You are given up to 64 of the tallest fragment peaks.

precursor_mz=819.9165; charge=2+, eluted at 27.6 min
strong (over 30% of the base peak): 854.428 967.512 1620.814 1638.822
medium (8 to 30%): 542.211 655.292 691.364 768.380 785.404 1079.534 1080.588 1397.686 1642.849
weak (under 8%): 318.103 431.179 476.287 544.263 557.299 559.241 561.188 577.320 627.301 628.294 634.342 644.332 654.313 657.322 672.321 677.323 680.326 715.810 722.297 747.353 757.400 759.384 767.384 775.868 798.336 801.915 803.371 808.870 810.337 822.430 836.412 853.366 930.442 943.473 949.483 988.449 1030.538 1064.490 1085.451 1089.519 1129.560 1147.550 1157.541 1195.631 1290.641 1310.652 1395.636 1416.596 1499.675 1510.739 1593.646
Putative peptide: QISDDIIYGGTTEVK
ID confidence: 99%
Mods: none | Elemental formula: C71H115N17O27 | Monoisotopic mass: 1637.8148 Da | Error: +2.2 ppm | Bond coverage: 9 of 14 | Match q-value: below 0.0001 | Measured neutral mass: 1637.818 Da
Peak assignments: 431.18 = int. ISDD, 542.21 = b5-NH3+, 559.24 = b5+, 577.32 = y5+, 634.34 = y6+, 654.31 = b6-H2O+, 655.29 = b6-NH3+, 672.32 = b6+, 691.36 = y7+, 768.38 = b7-NH3+, 785.40 = b7+, 836.41 = y8-H2O+, 854.43 = y8+, 967.51 = y9+, 1080.59 = y10+, 1195.63 = y11+, 1310.65 = y12+, 1397.69 = y13+, 1638.82 = p+

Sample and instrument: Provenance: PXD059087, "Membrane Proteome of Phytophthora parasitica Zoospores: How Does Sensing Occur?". Source organism: Phytophthora nicotianae. Recorded for this sample: material: zoospore flagella membrane fraction; time: zoospore stage; medium: V8 liquid medium, then 2% water agar for 7 days, zoospores released in water; extract: membrane-enriched (Mem-PER), SDS-PAGE gel band in-gel tryptic digest. The digesting enzyme was trypsin. MS/MS acquired on timsTOF Pro.